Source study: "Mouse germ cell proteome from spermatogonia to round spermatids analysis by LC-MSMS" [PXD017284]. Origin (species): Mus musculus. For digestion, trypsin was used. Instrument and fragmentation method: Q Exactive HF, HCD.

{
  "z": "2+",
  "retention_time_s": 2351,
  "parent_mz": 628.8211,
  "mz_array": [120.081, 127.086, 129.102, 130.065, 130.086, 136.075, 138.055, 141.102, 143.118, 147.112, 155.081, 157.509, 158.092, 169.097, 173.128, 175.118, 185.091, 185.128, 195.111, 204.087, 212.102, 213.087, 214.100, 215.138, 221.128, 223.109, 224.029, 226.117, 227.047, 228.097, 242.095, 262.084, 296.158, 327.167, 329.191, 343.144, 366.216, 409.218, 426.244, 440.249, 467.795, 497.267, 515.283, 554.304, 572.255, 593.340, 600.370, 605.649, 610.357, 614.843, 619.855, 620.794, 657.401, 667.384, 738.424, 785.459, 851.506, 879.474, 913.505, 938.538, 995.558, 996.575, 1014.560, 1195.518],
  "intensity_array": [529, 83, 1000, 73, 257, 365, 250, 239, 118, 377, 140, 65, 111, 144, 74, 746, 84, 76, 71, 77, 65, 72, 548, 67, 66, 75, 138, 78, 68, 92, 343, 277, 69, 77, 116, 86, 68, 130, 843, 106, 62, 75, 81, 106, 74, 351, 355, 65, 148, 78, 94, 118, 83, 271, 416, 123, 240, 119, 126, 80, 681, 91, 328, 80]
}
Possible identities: {"TC[Carbamidomethyl]GSLALQPPGR": "99%"}
Modified residues: carbamidomethylation on C2; Theoretical neutral mass: 1255.6343 Da; Error: -5.3 ppm; Matched intensity: 32%; Cleavages seen: 9 of 11; Species: Mus musculus; Order not fixed by the main ion series: T1-C2, P10-G11
Fragment assignments:
m/z 426.244: y_4
m/z 175.118: y_1
m/z 995.558: y_10
m/z 738.424: y_7
m/z 262.084: b_2
m/z 667.384: y_6
m/z 851.506: y_8
m/z 409.218: y_4-17
m/z 329.191: y_3
m/z 158.092: y_1-17
m/z 554.304: y_5
m/z 938.538: y_9